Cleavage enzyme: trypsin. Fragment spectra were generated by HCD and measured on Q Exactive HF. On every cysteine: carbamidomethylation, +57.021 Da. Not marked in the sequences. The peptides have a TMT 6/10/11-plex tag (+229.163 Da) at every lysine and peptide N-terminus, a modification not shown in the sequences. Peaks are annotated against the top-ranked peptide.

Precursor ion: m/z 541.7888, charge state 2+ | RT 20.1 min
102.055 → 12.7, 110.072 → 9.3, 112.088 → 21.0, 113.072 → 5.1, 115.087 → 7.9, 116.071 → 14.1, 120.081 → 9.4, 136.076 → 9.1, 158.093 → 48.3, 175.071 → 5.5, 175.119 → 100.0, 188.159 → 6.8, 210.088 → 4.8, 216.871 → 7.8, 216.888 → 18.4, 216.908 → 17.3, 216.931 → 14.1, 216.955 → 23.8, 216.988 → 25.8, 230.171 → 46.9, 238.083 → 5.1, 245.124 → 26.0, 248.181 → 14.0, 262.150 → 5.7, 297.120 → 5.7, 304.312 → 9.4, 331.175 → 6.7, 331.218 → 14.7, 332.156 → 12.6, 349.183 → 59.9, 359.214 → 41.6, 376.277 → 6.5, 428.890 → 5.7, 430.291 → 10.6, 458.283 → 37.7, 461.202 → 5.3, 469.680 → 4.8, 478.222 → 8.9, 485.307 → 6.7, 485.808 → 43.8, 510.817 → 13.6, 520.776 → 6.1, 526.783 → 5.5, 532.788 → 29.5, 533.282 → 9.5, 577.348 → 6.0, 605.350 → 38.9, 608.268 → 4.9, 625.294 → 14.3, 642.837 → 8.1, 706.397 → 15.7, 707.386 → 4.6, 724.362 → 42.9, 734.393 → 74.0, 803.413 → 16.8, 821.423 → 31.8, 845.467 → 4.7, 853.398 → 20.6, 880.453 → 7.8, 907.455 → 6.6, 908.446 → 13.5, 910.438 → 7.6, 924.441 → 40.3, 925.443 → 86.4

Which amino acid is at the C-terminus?
Arginine (R).

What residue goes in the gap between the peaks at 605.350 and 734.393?
The spacing comes out at 129.043. That corresponds to glutamate (E), residue mass 129.043.

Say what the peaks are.
| m/z | ion |
|---|---|
| 175.119 | y1 |
| 262.150 | y2 |
| 349.183 | y3 |
| 478.222 | y4 |
| 625.294 | y5 |
| 724.362 | y6 |
| 359.214 | b1 |
| 458.283 | b2 |
| 605.350 | b3 |
| 734.393 | b4 |
| 821.423 | b5 |
| 158.093 | y1-NH3 |
| 245.124 | y2-NH3 |
| 331.175 | y3-H2O |
| 332.156 | y3-NH3 |
| 461.202 | y4-NH3 |
| 608.268 | y5-NH3 |
| 803.413 | b5-H2O |
| 331.218 | a1 |
| 430.291 | a2 |
| 577.348 | a3 |
| 706.397 | a4 |
| 532.788 | precursor-H2O 2+ |
| 175.071 | internal SS |
| 102.055 | Imm-E |
| 112.088 | Imm-R-NH3 |
| 120.081 | Imm-F |
| 230.171 | whole tag |

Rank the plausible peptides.
1. EVFESSR	0.99

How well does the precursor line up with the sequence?
We calculate m/z 541.7876, so the error is +2.2 ppm.

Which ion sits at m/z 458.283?
mz=458.283; ion=b2; description=the first 2 residues (EV), charge 1+

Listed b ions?
b1, b2, b3, b4 and b5.